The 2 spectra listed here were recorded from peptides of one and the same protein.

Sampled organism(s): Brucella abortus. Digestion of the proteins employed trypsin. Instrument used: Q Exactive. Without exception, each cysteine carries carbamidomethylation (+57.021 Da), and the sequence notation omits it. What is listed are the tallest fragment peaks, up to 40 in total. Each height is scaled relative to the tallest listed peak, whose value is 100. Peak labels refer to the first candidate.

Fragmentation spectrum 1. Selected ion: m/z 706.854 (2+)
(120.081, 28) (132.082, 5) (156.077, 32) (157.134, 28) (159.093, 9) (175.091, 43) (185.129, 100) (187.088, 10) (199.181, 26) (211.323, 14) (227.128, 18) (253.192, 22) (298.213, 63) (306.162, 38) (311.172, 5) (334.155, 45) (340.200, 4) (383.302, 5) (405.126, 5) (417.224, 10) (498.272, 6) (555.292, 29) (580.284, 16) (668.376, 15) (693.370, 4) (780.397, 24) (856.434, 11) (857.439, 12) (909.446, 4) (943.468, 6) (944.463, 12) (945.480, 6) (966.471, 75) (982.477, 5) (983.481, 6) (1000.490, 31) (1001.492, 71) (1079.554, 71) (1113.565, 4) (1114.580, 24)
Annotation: {"immonium F": 120.081, "immonium W": 159.093, "a2": 306.162, "b2": 334.155, "y4": 417.224, "y5": 580.284, "y6": 693.370, "y7": 780.397, "y8": 909.446, "y9": 966.471, "y10": 1079.554}
Ranking:
1. FWLGESLYGQGR (prob. 99%)

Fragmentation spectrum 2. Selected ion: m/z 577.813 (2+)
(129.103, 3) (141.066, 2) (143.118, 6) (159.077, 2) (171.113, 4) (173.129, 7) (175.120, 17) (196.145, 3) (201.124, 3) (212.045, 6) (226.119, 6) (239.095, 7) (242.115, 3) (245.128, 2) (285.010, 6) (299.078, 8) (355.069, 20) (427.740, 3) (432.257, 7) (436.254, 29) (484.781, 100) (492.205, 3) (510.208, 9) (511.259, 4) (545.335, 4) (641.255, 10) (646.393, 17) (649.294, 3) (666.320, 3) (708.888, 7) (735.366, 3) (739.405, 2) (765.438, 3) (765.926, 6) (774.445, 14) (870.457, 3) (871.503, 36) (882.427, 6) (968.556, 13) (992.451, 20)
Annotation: {"LG-CO internal": 143.118, "a2": 159.077, "LG internal": 171.113, "SI-CO internal": 173.129, "y1": 175.120, "SI internal": 201.124, "PQ internal": 226.119, "y8-NH3++": 427.740, "y4": 432.257, "y8++": 436.254, "y9++": 484.781, "b5-NH3": 492.205, "y6": 646.393, "y7": 774.445, "y8": 871.503, "y9": 968.556}
Ranking:
1. GEPPQTLGSIR (prob. 99%)

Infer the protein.
Cell division coordinator CpoB (cpoB, Q57BI7).

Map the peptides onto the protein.
GEPPQTLGSIR (309-319), FWLGESLYGQGR (405-416).

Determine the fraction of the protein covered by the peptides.
Residue count: 23 covered of 488 total (5%).